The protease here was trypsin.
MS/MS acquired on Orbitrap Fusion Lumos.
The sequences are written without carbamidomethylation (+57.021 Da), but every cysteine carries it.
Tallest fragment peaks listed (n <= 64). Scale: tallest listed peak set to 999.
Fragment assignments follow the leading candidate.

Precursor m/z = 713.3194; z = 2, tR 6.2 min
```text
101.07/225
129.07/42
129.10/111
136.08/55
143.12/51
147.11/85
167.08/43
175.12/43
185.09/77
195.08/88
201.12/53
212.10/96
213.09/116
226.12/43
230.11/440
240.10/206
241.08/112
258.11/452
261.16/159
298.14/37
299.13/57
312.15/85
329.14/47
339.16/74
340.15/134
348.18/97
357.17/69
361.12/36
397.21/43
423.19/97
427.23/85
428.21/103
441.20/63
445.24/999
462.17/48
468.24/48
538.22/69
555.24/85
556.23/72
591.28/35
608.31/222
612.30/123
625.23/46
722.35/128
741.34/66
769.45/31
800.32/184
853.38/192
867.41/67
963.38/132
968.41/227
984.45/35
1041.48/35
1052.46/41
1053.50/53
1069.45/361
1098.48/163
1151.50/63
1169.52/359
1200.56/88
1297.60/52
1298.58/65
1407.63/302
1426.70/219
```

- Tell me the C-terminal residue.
  Lysine, symbol K.

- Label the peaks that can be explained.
  101.07 is a1, 129.10 is y1-18, 136.08 is Y immonium, 147.11 is y1, 167.08 is internal-PS-18, 185.09 is internal-PS, 201.12 is internal-VT, 230.11 is a2, 240.10 is b2-18, 241.08 is b2-17, 258.11 is b2, 261.16 is y2, 299.13 is internal-PSN, 339.16 is b3-18, 340.15 is b3-17, 348.18 is y3, 357.17 is b3, 361.12 is internal-DMN, 427.23 is y4-18, 428.21 is y4-17, 441.20 is b4-17, 445.24 is y4, 462.17 is internal-TDMN, 555.24 is b5-18, 608.31 is y5, 722.35 is y6, 800.32 is b7-18, 853.38 is y7, 963.38 is b8-18, 968.41 is y8, 1069.45 is y9, 1151.50 is y10-17

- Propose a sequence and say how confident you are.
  {"QEVTDMNYPSNK": "confident"}